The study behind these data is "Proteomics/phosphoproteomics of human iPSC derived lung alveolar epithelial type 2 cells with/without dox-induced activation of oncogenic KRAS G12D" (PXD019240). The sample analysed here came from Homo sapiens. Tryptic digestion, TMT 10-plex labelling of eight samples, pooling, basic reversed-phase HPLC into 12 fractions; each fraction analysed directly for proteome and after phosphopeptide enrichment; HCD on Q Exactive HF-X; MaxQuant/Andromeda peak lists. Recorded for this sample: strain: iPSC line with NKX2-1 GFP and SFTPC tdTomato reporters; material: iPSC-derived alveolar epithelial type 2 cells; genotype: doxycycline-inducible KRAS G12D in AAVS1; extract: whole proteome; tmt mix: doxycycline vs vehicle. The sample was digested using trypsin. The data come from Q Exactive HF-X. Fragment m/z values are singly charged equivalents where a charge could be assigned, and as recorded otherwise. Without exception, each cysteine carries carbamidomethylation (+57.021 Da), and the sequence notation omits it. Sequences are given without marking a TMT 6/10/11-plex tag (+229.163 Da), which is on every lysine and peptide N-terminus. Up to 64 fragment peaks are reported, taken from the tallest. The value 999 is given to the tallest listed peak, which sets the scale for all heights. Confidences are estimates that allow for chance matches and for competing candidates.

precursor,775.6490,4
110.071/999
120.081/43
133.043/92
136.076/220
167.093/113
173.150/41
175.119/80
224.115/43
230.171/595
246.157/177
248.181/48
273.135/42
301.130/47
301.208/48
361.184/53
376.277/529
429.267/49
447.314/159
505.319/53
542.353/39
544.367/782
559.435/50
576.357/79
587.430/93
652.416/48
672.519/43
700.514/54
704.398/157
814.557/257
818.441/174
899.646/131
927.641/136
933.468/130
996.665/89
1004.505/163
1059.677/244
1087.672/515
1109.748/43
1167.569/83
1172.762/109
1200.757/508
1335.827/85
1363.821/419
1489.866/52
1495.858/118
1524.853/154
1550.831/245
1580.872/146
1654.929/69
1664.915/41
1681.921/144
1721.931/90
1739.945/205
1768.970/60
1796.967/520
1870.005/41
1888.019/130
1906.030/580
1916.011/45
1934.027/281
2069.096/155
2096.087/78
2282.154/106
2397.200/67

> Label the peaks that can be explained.
376.277 (y1 +K) | 447.314 (y2 +A) | 544.367 (y3 +P) | 704.398 (y4 +C) | 818.441 (y5 +N) | 933.468 (y6 +D) | 1004.505 (y7 +A) | 1167.569 (y8 +Y) | 587.430 (b1 +K) | 700.514 (b2 +L) | 814.557 (b3 +N) | 927.641 (b4 +L) | 1087.672 (b5 +C) | 1200.757 (b6 +L) | 1363.821 (b7 +Y) | 1580.872 (b9 +CG) | 1681.921 (b10 +T) | 2096.087 (b14) | 2282.154 (b16 +AD) | 1721.931 (b11-17) | 1916.011 (b13-17) | 559.435 (a1) | 672.519 (a2) | 899.646 (a4) | 1059.677 (a5) | 1172.762 (a6) | 1335.827 (a7) | 273.135 (HY-28 internal) | 301.130 (HY internal) | 110.071 (imm(H)) | 133.043 (imm(C(cam))) | 136.076 (imm(Y)) | 230.171 (intact tag)

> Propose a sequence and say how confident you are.
KLNLCLYCGTGGHYADNCPAK
P(correct): 99%
Not ruled out: nothing close

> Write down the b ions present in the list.
b1, b2, b3, b4, b5, b6, b7, b9, b10, b14 and b16.

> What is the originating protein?
Retrotransposon-derived protein PEG10 (PEG10, Q86TG7), residues 291 to 311.

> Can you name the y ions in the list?
y1, y2, y3, y4, y5, y6, y7 and y8.

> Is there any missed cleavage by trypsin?
1 altogether: after K1.